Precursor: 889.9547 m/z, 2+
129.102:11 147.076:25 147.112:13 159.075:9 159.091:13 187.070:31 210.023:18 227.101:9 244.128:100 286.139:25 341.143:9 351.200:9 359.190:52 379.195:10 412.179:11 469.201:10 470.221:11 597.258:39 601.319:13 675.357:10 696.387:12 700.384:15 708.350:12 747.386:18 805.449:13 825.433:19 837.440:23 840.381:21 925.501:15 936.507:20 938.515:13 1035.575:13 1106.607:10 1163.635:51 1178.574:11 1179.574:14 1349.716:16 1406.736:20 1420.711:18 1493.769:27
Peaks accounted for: y1 +K = 147.112 | y3 +PD = 359.190 | y5 +IE = 601.319 | y6 +V = 700.384 | y7 +H = 837.440 | y8 +V = 936.507 | y9 +V = 1035.575 | y10 +A = 1106.607 | y11 +G = 1163.635 | y12 +W = 1349.716 | y12(2+) = 675.357 | y13 +G = 1406.736 | y14 +S = 1493.769 | y14(2+) = 747.386 | b2 +DA = 187.070 | b3 +V = 286.139 | b14 = 1420.711 | y1-H2O = 129.102 | y2-H2O = 244.128 | y4-H2O = 470.221 | b5-H2O = 412.179 | a2 = 159.075 | EP internal = 227.101 | imm W = 159.091
What it could be:
- DAVSGWGAVVHVIEPDK (confident)
Modified residues: none
Molecular formula: C80H123N21O25
Monoisotopic mass: 1777.8999 Da
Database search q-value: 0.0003
Source protein: Proteasome subunit beta (LOC116295665, A0A6P8HVM2)
Residues: 178-194
Residues whose order the peaks leave open: D1-A2, I13-E14, P15-D16

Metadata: In terms of species, the sample is from Actinia fragacea. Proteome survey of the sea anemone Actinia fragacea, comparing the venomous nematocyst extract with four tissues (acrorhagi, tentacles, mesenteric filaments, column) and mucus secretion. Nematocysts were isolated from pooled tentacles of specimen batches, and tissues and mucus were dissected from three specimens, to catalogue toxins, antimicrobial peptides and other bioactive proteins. The sample: extract: SDT buffer protein extract, trypsin digest. The digest was prepared with trypsin. Measurements were performed with Q Exactive HF as the instrument.